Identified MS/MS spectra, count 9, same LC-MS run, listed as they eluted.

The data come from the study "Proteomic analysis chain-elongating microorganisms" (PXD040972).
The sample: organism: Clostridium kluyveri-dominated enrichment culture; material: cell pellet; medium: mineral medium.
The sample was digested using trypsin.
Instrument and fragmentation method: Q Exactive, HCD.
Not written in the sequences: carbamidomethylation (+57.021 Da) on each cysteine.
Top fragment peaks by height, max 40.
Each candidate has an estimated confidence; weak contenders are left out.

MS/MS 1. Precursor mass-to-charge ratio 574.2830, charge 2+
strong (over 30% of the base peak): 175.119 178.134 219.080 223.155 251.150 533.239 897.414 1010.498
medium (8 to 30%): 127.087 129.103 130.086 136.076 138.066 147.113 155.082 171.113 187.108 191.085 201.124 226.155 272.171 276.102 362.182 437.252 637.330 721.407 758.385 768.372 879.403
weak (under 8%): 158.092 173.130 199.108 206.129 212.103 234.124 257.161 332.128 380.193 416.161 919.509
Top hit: HLEMAEYVR (99%)
Elemental formula: C50H78N14O15S
Error: +2.0 ppm
Matched intensity: 54%
Bond coverage: 6 of 8
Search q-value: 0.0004
Measured neutral mass: 1146.551 Da
Order not fixed by the main ion series: A5-E6, Y7-V8
Peak annotations: 175.119 = y1; 437.252 = y3; 637.330 = y5; 768.372 = y6; 897.414 = y7; 1010.498 = y8; 251.150 = b2; 380.193 = b3; 158.092 = y1-17; 257.161 = y2-17; 879.403 = y7-18; 362.182 = b3-18; 223.155 = a2; 332.128 = internal EMA; 136.076 = immonium Y

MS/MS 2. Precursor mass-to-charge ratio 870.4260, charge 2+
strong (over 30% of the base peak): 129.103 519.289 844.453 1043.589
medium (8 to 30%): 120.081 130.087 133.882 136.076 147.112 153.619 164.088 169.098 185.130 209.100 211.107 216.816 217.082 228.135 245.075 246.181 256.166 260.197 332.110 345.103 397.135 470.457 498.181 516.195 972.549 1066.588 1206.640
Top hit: DESTTYAKPIDSGLSR (90%)
Elemental formula: C73H118N20O29
Error: +0.1 ppm
Matched intensity: 52%
Bond coverage: 7 of 15
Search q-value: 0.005
Measured neutral mass: 1738.837 Da
Order not fixed by the main ion series: D1-E2, P9-D11, S12-R16
Peak annotations: 519.289 = y5; 844.453 = y8; 972.549 = y9; 1043.589 = y10; 1206.640 = y11; 245.075 = b2; 332.110 = b3; 516.195 = b5-18; 217.082 = a2; 136.076 = immonium Y

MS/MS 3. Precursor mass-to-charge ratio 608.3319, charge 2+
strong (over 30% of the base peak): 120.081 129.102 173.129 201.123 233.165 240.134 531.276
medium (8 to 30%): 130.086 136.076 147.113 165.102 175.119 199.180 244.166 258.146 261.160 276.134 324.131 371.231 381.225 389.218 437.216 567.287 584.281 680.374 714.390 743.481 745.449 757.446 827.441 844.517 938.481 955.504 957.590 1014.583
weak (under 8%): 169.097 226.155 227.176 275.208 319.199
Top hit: LFQFIGEHPK (99%)
Elemental formula: C59H86N14O14
Error: +3.7 ppm
Matched intensity: 49%
Bond coverage: 7 of 9
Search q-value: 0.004
Measured neutral mass: 1214.649 Da
Order not fixed by the main ion series: L1-F2, G6-E7
Peak annotations: 147.113 = y1; 244.166 = y2; 381.225 = y3; 567.287 = y5; 680.374 = y6; 827.441 = y7; 955.504 = y8; 261.160 = b2; 389.218 = b3; 129.102 = y1-18; 130.086 = y1-17; 226.155 = y2-18; 938.481 = y8-17; 233.165 = a2; 324.131 = internal GEH; 437.216 = internal IGEH; 120.081 = immonium F

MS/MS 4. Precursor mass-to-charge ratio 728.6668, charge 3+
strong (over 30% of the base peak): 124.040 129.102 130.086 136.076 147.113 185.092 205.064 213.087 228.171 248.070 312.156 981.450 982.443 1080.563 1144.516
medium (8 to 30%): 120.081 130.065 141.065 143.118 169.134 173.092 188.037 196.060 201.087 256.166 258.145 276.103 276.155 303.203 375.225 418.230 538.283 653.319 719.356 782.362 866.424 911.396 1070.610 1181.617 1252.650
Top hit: SCIKDWGQGGLAEEDYVEK (99%)
Elemental formula: C94H142N24O34S
Error: -2.5 ppm
Matched intensity: 39%
Bond coverage: 9 of 18
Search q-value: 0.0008
Measured neutral mass: 2182.979 Da
Order not fixed by the main ion series: S1-C2, I3-L11
Peak annotations: 147.113 = y1; 276.155 = y2; 375.225 = y3; 538.283 = y4; 653.319 = y5; 782.362 = y6; 911.396 = y7; 982.443 = y8; 248.070 = b2; 129.102 = y1-18; 130.086 = y1-17; 258.145 = y2-18; 136.076 = immonium Y

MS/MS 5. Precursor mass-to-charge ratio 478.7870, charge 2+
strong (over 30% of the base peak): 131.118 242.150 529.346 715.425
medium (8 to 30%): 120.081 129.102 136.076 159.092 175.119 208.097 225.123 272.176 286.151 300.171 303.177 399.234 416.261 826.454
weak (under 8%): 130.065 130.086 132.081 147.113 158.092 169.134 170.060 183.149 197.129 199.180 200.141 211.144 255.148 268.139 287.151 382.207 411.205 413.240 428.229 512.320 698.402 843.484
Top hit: LQWLLQR (99%)
Elemental formula: C45H73N13O10
Error: -0.9 ppm
Matched intensity: 68%
Bond coverage: 6 of 6
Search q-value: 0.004
Measured neutral mass: 955.559 Da
Order not fixed by the main ion series: none
Peak annotations: 175.119 = y1; 303.177 = y2; 416.261 = y3; 529.346 = y4; 715.425 = y5; 843.484 = y6; 242.150 = b2; 428.229 = b3; 158.092 = y1-17; 286.151 = y2-17; 399.234 = y3-17; 512.320 = y4-17; 698.402 = y5-17; 826.454 = y6-17; 225.123 = b2-17; 411.205 = b3-17; 272.176 = internal WL-28; 300.171 = internal WL; 159.092 = immonium W

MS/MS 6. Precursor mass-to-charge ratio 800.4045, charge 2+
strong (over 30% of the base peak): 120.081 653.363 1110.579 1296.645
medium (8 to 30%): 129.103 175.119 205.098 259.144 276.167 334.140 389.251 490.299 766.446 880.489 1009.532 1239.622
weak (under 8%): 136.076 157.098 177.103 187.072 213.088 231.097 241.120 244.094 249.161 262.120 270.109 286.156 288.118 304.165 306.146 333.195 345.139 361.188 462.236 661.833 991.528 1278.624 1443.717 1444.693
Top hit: GVFGETENIYTITR (99%)
Elemental formula: C71H110N18O24
Error: +0.3 ppm
Matched intensity: 96%
Bond coverage: 12 of 13
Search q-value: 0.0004
Measured neutral mass: 1598.794 Da
Order not fixed by the main ion series: G1-V2
Peak annotations: 175.119 = y1; 276.167 = y2; 389.251 = y3; 490.299 = y4; 653.363 = y5; 766.446 = y6; 880.489 = y7; 1009.532 = y8; 1110.579 = y9; 1239.622 = y10; 1296.645 = y11; 1443.717 = y12; 157.098 = b2; 304.165 = b3; 361.188 = b4; 259.144 = y2-17; 991.528 = y8-18; 1278.624 = y11-18; 286.156 = b3-18; 129.103 = a2; 333.195 = a4; 177.103 = internal FG-28; 187.072 = internal GE; 205.098 = internal FG; 213.088 = internal ET-18; 231.097 = internal ET; 244.094 = internal EN; 270.109 = internal GET-18; 288.118 = internal GET; 334.140 = internal FGE; 345.139 = internal TEN; 120.081 = immonium F; 136.076 = immonium Y

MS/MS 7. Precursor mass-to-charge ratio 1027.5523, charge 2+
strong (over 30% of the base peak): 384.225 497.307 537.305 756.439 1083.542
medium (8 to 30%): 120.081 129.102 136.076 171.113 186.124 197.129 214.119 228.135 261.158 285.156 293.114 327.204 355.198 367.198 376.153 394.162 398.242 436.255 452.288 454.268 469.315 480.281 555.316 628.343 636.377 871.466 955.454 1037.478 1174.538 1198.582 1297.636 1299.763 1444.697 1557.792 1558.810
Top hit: LGINVIFVDPDDPENIRK (99%)
Elemental formula: C92H148N24O29
Error: +2.7 ppm
Matched intensity: 62%
Bond coverage: 9 of 17
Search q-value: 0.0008
Measured neutral mass: 2053.090 Da
Order not fixed by the main ion series: L1-G2, I3-N4, P10-D11, P13-K18
Peak annotations: 756.439 = y6; 871.466 = y7; 1083.542 = y9; 1198.582 = y10; 1297.636 = y11; 1444.697 = y12; 1557.792 = y13; 171.113 = b2; 398.242 = b4; 497.307 = b5; 129.102 = y1-18; 480.281 = b5-17; 469.315 = a5; 186.124 = internal NV-28; 214.119 = internal NV; 228.135 = internal IN; 261.158 = internal IF; 285.156 = internal GIN; 327.204 = internal INV; 384.225 = internal GINV; 120.081 = immonium F

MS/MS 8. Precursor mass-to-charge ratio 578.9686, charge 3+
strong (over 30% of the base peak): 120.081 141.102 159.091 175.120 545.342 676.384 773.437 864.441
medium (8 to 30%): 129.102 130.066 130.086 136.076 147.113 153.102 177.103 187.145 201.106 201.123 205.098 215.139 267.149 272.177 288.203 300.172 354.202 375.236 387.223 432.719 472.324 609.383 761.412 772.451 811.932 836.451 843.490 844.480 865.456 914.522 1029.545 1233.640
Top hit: IWTTGFDAAYHAILR (98%)
Elemental formula: C82H119N21O21
Error: -2.9 ppm
Matched intensity: 38%
Bond coverage: 10 of 14
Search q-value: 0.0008
Measured neutral mass: 1733.884 Da
Order not fixed by the main ion series: I1-W2, G5-F6, A12-I13
Peak annotations: 175.120 = y1; 288.203 = y2; 472.324 = y4; 609.383 = y5; 772.451 = y6; 843.490 = y7; 914.522 = y8; 1029.545 = y9; 1233.640 = y11; 300.172 = b2; 272.177 = a2; 120.081 = immonium F; 136.076 = immonium Y; 159.091 = immonium W

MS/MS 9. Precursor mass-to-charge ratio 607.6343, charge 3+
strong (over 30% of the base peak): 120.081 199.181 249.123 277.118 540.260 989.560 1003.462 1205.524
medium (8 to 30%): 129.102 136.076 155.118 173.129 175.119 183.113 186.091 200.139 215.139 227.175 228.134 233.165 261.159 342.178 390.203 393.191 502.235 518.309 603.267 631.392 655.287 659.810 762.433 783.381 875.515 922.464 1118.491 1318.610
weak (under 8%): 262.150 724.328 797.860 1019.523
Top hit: LLFELSDGYKDFMSR (99%)
Elemental formula: C83H125N19O25S
Error: -0.2 ppm
Matched intensity: 70%
Bond coverage: 12 of 14
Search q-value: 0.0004
Measured neutral mass: 1819.881 Da
Order not fixed by the main ion series: G8-Y9
Peak annotations: 175.119 = y1; 262.150 = y2; 393.191 = y3; 540.260 = y4; 655.287 = y5; 783.381 = y6; 1003.462 = y8; 502.235 = y8(2+); 1118.491 = y9; 1205.524 = y10; 603.267 = y10(2+); 1318.610 = y11; 659.810 = y11(2+); 724.328 = y12(2+); 797.860 = y13(2+); 227.175 = b2; 199.181 = a2; 233.165 = internal LF-28; 249.123 = internal FE-28; 261.159 = internal LF; 277.118 = internal FE; 390.203 = internal LFE; 120.081 = immonium F; 136.076 = immonium Y